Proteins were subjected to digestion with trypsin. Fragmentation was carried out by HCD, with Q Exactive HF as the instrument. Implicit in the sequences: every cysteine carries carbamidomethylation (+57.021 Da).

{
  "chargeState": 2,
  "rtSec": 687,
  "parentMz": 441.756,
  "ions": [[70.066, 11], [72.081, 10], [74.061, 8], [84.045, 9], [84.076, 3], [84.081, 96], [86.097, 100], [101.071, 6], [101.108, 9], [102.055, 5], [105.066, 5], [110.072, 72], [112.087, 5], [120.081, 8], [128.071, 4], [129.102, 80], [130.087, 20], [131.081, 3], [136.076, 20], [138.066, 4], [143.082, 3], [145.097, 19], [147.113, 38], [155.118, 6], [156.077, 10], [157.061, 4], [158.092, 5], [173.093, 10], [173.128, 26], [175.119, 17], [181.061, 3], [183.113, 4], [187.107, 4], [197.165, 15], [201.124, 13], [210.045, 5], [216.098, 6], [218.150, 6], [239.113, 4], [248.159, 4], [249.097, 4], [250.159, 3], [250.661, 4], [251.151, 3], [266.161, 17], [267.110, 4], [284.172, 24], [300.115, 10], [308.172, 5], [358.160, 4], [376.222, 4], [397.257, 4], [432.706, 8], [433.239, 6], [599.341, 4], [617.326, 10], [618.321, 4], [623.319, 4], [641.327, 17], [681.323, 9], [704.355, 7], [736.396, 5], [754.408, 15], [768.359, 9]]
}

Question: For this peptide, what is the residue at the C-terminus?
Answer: Lysine, K.

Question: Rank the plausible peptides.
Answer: KIDEIHK [near certain]

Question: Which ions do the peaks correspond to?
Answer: {"147.113": "y1", "284.172": "y2", "397.257": "y3", "641.327": "y5", "754.408": "y6", "599.341": "b5", "736.396": "b6", "129.102": "y1-H2O", "130.087": "y1-NH3", "266.161": "y2-H2O", "623.319": "y5-H2O", "101.108": "a1", "433.239": "precursor-NH3(2+)", "358.160": "IDE internal", "84.045": "E-H2O immonium", "84.081": "K-NH3 immonium", "86.097": "L/I immonium", "102.055": "E immonium", "110.072": "H immonium"}

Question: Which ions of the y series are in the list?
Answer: y1, y2, y3, y5 and y6.

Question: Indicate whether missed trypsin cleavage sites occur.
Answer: Missed after K1; count 1.

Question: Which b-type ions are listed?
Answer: b5 and b6.

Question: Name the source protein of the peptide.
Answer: Twitchin (unc-22, Q23551, Caenorhabditis elegans), residues 3959 to 3965 (other genes whose proteins hold it: 1).